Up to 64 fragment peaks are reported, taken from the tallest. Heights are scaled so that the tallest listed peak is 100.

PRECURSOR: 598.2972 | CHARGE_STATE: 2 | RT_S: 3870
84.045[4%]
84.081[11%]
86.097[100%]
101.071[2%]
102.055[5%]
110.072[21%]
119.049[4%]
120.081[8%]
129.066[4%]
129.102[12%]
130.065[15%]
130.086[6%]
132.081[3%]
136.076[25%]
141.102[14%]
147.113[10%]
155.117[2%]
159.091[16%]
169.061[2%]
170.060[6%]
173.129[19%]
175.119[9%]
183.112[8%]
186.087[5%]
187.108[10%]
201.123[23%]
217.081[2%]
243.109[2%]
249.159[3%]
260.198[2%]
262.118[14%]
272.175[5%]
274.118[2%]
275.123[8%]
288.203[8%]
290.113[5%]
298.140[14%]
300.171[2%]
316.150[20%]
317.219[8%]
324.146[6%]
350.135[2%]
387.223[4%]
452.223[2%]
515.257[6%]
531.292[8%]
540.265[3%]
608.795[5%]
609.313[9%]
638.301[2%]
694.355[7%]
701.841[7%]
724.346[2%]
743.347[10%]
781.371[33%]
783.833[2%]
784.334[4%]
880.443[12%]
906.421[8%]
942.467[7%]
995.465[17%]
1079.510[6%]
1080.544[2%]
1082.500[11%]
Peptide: LSDVGDYEGIK
Probability: 99%
PTMs: none; Elemental formula: C52H82N12O20; Theoretical neutral mass: 1194.5768 Da; Precursor mass error: +2.5 ppm; Intensity explained: 56%; Organism: Homo sapiens; Observed mass: 1194.580 Da; Order not shown by the fragments: D6-E8
Interpreted peaks: 84.045 immonium E-18 | 84.081 immonium K-17 | 86.097 immonium L/I | 102.055 immonium E | 129.102 y1-18 | 130.086 y1-17 | 136.076 immonium Y | 147.113 y1 | 173.129 a2 | 183.112 b2-18 | 201.123 b2 | 260.198 y2 | 298.140 b3-18 | 316.150 b3 | 317.219 y3 | 350.135 int(YEG) | 724.346 y6 | 781.371 y7 | 880.443 y8 | 995.465 y9 | 1082.500 y10

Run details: Species: Homo sapiens. Experimental condition: material: peripheral blood mononuclear cell nuclear extract; treatment: none (nuclear proteome); extract: nuclear extract, FASP digest; method: label-free, SAX fractionation; fraction: SAX pH 5. Fragmentation | HCD.